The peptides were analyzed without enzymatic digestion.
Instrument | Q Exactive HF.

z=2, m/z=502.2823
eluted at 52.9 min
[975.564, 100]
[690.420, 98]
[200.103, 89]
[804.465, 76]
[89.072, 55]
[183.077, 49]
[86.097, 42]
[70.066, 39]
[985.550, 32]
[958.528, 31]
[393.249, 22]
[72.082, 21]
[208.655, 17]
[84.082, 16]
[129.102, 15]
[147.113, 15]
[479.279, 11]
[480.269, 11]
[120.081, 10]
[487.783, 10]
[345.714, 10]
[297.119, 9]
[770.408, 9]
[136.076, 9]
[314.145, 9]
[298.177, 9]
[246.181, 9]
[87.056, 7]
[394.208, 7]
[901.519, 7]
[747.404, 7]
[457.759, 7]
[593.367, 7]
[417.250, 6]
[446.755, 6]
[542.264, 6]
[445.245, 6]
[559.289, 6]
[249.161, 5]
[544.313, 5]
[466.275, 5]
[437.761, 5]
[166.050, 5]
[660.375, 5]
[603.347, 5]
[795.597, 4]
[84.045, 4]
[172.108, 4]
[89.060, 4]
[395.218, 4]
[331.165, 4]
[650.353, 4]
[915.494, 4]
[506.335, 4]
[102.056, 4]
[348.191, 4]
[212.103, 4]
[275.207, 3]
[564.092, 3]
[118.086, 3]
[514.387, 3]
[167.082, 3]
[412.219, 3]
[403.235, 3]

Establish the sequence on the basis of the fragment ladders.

From precursor m/z 502.2823 and charge 2+, the neutral mass comes to 1002.550 Da.

y-ion ladder, read starting at the C-terminus, from H2O plus a proton (19.018):
y1 147.113: +128.095 = K
y2 246.181: +99.068 = V
y3 393.249: +147.068 = F
y4 506.335: +113.086 = L/I
y5 593.367: +87.032 = S
y6 690.420: +97.053 = P
y7 804.465: +114.045 = N
Spacing between the final y ion and MH+: 199.09 = a gap that may be A + Q (this step gives no order)

b series, read from the N-terminus, beginning at a proton (1.007):
b2 200.103: +199.096 = a gap that may be A + Q (this step gives no order)
b3 314.145: +114.042 = N

Partial sequence: <199.096>NPSLFVK. L = Leu or Ile.

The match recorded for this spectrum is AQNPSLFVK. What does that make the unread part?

- AQ: calculated 199.096, observed 199.096
The peptide's calculated mass is 1002.550 Da.

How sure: 0.99
Identified fragments: [(70.07, "immonium P"), (72.08, "immonium V"), (84.05, "immonium Q-NH3"), (84.08, "immonium K-NH3"), (86.10, "immonium L/I"), (87.06, "immonium N"), (120.08, "immonium F"), (129.10, "y1-H2O+"), (147.11, "y1+"), (172.11, "a2+"), (183.08, "b2-NH3+"), (200.10, "b2+"), (212.10, "internal-NP"), (246.18, "y2+"), (297.12, "b3-NH3+"), (298.18, "internal-PSL"), (314.15, "b3+"), (345.71, "y6++"), (348.19, "internal-SLF"), (393.25, "y3+"), (412.22, "internal-NPSL"), (445.25, "internal-PSLF"), (457.76, "y8-H2O++"), (506.34, "y4+"), (544.31, "internal-PSLFV"), (593.37, "y5+"), (690.42, "y6+"), (804.47, "y7+"), (915.49, "y8-NH3+")]